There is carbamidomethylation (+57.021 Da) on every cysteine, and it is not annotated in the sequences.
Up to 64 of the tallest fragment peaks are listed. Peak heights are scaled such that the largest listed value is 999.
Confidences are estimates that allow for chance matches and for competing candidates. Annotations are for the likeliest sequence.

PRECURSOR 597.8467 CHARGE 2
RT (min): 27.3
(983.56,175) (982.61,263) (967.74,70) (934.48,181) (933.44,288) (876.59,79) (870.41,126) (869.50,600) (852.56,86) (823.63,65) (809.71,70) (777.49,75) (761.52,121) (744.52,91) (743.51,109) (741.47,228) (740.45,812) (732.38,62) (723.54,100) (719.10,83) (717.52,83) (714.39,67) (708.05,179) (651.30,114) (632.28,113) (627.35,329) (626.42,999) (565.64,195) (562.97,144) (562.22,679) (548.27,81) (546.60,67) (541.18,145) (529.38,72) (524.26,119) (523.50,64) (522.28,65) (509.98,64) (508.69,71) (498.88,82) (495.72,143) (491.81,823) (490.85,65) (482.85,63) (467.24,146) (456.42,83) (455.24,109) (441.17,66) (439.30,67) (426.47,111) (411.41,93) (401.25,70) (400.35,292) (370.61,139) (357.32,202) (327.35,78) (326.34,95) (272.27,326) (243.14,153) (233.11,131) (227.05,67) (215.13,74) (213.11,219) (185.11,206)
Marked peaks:
y2	272.27
y3	400.35
y4	529.38
y5	626.42
y6	740.45
y7	869.50
y8	982.61
y8++	491.81
b2	213.11
b3	326.34
b4	455.24
y8-H2O++	482.85
b7-H2O	777.49
y3 M+1	401.25
y5 M+1	627.35
y6 M+1	741.47
y7 M+1	870.41
y8 M+1	983.56
Likeliest peptide: LVIENPEKPR
Chance of being right: 99%
Modifications: none | Precursor mass error: +1.7 ppm | Taxon: Sus scrofa | Precursor neutral mass: 1193.679 Da | Residues whose order the peaks leave open: L1-V2, P9-R10

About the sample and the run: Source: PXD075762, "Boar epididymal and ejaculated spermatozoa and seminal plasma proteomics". Sampled organism(s): Sus scrofa domesticus. Sample conditions: strain: Pietrain; material: epididymal spermatozoa; health: mature fertile; fraction: gel band 18; extract: SDS extraction, SDS-PAGE in-gel tryptic digest. Digestion protease: trypsin. Run on LTQ Orbitrap Velos, fragmented with CID. Expect fragment mass errors of up to 0.5 m/z.